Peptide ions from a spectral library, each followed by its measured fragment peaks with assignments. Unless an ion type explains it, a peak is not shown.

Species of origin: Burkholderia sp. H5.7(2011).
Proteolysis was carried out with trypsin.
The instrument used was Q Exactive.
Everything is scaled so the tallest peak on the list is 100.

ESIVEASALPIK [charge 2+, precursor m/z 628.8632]
102.06 <10%>[a1] 129.10 <28%>[y1-H2O] 130.09 <9%>[y1-NH3] 147.11 <21%>[y1] 173.13 <8%>[SI-CO internal]
183.15 <14%>[LP-CO internal] 185.16 <17%>[IV-CO internal] 189.09 <8%>[a2] 199.07 <25%>[b2-H2O] 201.12 <13%>[SI internal]
211.14 <11%>[LP internal] 213.16 <10%>[IV internal] 217.08 <25%>[b2] 229.12 <15%>[VE internal] 312.16 <38%>[b3-H2O]
330.17 <16%>[b3] 357.25 <100%>[y3] 411.22 <12%>[b4-H2O] 470.33 <13%>[y4] 541.37 <7%>[y5]
699.44 <43%>[y7] 810.48 <18%>[y8-H2O] 828.48 <60%>[y8] 927.55 <40%>[y9]
Probability: 99%

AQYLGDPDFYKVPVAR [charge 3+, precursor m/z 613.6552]
136.08 <39%>[imm. Y] 172.11 <5%>[a2] 175.12 <16%>[y1] 183.08 <47%>[b2-NH3] 185.09 <4%>[DP-CO internal]
200.10 <90%>[b2] 213.09 <19%>[DP internal] 246.16 <3%>[y2] 249.16 <33%>[YL-CO internal] 277.16 <14%>[YL internal]
286.14 <7%>[LGD internal] 292.17 <4%>[YK internal] 334.18 <4%>[YLG internal] 346.14 <4%>[b3-NH3] 360.16 <15%>[PDF internal]
363.17 <17%>[b3] 425.25 <3%>[y4-NH3] 442.28 <67%>[y4] 490.29 <12%>[y8++] 523.22 <7%>[PDFY internal]
541.35 <34%>[y5] 547.80 <4%>[y9++] 587.33 <4%>[y10-H2O++] 596.33 <100%>[y10++] 651.31 <5%>[PDFYK internal]
653.85 <4%>[y11++] 654.34 <5%>[y11++ iso1] 669.44 <34%>[y6] 682.36 <25%>[y12++] 738.90 <21%>[y13++]
750.38 <9%>[PDFYKV internal] 820.43 <16%>[y14++] 832.51 <31%>[y7] 979.58 <20%>[y8] 1094.60 <10%>[y9]
1191.66 <33%>[y10] 1363.71 <9%>[y12]
Probability: 99%

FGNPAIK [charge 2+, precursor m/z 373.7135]
70.07 <4%>[imm. P] 84.08 <4%>[imm. K-NH3] 86.10 <7%>[imm. L/I] 87.06 <8%>[imm. N] 120.08 <100%>[imm. F]
129.10 <7%>[y1-H2O] 130.09 <5%>[y1-NH3] 141.10 <1%>[PA-CO internal] 147.11 <8%>[y1] 169.10 <7%>[PA internal]
177.10 <8%>[a2] 205.10 <10%>[b2] 212.10 <2%>[NP internal] 242.19 <1%>[y2-H2O] 260.20 <7%>[y2]
269.12 <2%>[GNP internal] 282.18 <4%>[PAI internal] 283.14 <3%>[NPA internal] 319.14 <3%>[b3] 331.23 <2%>[y3]
340.16 <9%>[GNPA internal] 396.22 <1%>[NPAI internal] 428.29 <18%>[y4] 470.20 <1%>[b5-NH3] 525.30 <1%>[y5-NH3]
542.33 <5%>[y5] 599.35 <23%>[y6]
Probability: 99%